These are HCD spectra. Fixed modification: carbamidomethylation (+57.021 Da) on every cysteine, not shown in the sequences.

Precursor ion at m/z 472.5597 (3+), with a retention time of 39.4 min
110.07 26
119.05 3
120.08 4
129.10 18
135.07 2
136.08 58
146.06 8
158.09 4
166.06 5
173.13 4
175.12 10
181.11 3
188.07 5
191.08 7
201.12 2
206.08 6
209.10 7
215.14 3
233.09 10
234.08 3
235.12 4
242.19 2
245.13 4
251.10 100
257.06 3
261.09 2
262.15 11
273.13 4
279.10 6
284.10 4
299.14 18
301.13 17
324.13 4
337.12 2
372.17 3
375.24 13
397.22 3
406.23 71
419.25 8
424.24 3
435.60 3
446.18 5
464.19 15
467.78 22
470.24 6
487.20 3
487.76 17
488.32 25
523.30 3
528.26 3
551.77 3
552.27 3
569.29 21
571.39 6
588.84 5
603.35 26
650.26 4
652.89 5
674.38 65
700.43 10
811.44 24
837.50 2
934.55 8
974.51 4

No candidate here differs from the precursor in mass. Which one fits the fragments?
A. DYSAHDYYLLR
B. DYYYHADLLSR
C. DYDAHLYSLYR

Choice B (DYYYHADLLSR). Matches among the b and y ions: 3 for A, 12 for B and 3 for C.

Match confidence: almost certain
Labelled peaks:
175.12  y_1
262.15  y_2
375.24  y_3
488.32  y_4
603.35  y_5
674.38  y_6
811.44  y_7
406.23  y_7^2+
974.51  y_8
487.76  y_8^2+
569.29  y_9^2+
279.10  b_2
158.09  y_1-NH3
245.13  y_2-NH3
397.22  y_7-H2O^2+
261.09  b_2-H2O
251.10  a_2
173.13  internal-LS-CO
181.11  internal-HA-CO
201.12  internal-LS
209.10  internal-HA
273.13  internal-YH-CO
301.13  internal-YH
324.13  internal-HAD
372.17  internal-YHA
464.19  internal-YYH
487.20  internal-YHAD
110.07  imm. H
136.08  imm. Y